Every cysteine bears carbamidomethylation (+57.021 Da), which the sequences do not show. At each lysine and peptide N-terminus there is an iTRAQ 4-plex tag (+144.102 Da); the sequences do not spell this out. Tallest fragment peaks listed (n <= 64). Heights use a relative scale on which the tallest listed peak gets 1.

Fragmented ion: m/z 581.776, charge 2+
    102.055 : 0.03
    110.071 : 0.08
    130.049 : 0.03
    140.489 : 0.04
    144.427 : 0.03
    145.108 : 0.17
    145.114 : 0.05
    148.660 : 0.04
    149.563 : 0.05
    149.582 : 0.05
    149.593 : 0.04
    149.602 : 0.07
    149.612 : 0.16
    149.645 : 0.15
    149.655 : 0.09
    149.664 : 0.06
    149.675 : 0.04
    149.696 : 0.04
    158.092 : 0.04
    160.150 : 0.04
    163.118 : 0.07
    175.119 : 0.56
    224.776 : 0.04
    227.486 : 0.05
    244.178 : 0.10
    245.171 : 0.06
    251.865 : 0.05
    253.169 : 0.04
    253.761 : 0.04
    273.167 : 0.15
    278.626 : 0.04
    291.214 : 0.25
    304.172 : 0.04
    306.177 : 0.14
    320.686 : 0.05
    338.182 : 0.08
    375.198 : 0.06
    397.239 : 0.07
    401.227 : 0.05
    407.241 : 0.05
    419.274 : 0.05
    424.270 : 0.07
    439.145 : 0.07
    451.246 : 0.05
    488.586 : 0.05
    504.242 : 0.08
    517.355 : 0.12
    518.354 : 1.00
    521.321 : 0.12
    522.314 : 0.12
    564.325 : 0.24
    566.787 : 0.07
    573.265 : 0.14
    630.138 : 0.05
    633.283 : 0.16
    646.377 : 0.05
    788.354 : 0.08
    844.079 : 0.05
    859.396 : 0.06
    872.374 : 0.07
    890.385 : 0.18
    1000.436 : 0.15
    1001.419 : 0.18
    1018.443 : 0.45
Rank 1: QQEEEAER, secure
Theoretical neutral mass: 1161.5384 Da; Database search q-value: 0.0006
Peak identities: 175.119 (y1) | 375.198 (y3) | 504.242 (y4) | 633.283 (y5) | 890.385 (y7) | 273.167 (b1) | 401.227 (b2) | 788.354 (b5) | 859.396 (b6) | 158.092 (y1-17) | 872.374 (y7-18) | 245.171 (a1) | 573.265 (precursor-17^2) | 102.055 (imm. E) | 145.108 (cleaved tag)

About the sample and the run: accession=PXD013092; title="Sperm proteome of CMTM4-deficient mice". Species of origin: Mus musculus. Sample details: material: sperm; itraq mix: Cmtm4 knockout and wild type. For digestion, trypsin was used. The measurements were made on Q Exactive.